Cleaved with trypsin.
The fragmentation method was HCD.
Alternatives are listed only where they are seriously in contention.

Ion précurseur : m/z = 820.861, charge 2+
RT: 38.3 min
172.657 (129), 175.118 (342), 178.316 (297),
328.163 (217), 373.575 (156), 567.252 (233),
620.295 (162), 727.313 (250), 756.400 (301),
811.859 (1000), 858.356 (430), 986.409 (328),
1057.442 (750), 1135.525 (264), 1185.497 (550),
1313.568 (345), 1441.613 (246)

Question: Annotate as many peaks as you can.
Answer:
y_1 +R	175.12
y_5	727.31
y_6 +M	858.36
y_7 +Q	986.41
y_8 +A	1057.44
y_9 +Q	1185.50
y_10 +Q	1313.57
y_11 +Q	1441.61
b_3 +QAQ	328.16
b_5-NH3	567.25
p-H2O 2+	811.86

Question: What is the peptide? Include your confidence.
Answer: QAQQQAQMEEYMR (secure)

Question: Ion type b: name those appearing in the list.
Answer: b3.

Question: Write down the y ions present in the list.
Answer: y1, y5, y6, y7, y8, y9, y10 and y11.

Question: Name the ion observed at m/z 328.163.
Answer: Ion: b_3. m/z: 328.163. Corresponds to the first 3 residues (QAQ), charge 1+.